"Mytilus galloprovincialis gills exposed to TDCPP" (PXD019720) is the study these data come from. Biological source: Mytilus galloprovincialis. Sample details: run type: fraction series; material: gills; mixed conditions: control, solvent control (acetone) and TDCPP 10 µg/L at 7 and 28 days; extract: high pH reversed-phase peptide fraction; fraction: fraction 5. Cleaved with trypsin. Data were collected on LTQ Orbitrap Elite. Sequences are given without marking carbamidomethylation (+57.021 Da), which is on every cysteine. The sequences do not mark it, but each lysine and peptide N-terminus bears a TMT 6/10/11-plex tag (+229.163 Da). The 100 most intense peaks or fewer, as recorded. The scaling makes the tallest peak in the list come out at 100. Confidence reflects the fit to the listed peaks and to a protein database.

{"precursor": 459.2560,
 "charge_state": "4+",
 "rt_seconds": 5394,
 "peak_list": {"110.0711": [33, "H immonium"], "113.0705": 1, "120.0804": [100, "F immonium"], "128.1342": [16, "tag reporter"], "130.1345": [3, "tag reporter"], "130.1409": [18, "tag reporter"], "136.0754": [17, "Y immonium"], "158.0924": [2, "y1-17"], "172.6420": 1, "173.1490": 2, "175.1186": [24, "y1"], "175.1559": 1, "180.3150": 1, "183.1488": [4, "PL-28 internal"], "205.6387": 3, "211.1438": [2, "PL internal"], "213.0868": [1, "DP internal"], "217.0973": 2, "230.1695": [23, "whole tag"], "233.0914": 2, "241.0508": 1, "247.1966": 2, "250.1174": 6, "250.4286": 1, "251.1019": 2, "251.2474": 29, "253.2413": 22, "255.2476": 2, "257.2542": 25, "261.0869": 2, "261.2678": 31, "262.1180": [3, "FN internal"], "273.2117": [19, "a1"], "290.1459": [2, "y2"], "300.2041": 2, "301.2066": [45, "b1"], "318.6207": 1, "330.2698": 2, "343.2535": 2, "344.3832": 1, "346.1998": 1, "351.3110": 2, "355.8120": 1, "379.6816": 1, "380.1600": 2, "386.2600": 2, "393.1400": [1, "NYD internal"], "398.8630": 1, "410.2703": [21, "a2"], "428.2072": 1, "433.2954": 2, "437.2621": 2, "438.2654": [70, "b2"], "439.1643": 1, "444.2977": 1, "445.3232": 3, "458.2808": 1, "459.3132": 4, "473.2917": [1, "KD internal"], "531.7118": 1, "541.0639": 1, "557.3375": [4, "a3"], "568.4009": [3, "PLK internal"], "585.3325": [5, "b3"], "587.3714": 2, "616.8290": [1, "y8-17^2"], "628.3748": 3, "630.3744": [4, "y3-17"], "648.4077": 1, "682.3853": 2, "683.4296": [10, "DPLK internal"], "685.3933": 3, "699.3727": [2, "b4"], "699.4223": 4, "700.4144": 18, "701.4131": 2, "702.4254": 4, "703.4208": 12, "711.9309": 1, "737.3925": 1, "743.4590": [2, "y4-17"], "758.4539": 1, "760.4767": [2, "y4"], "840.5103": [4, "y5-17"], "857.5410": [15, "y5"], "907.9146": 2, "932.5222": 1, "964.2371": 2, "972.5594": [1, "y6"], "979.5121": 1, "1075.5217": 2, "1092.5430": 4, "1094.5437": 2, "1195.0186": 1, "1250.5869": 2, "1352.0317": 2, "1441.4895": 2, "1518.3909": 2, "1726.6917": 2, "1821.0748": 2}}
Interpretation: AHFNYDPLKDR
Assignment confidence: near certain, 99%
Chemical formula: C78[13C]8H130N20[15N]2O22
Precursor mass error: +0.5 ppm
Protein: MAGUK p55 subfamily member 6 (MGAL_10B005294, A0A8B6DCW7)
Protein positions: 238-248
Neutral mass: 1832.995 Da
Order not shown by the fragments: L8-K9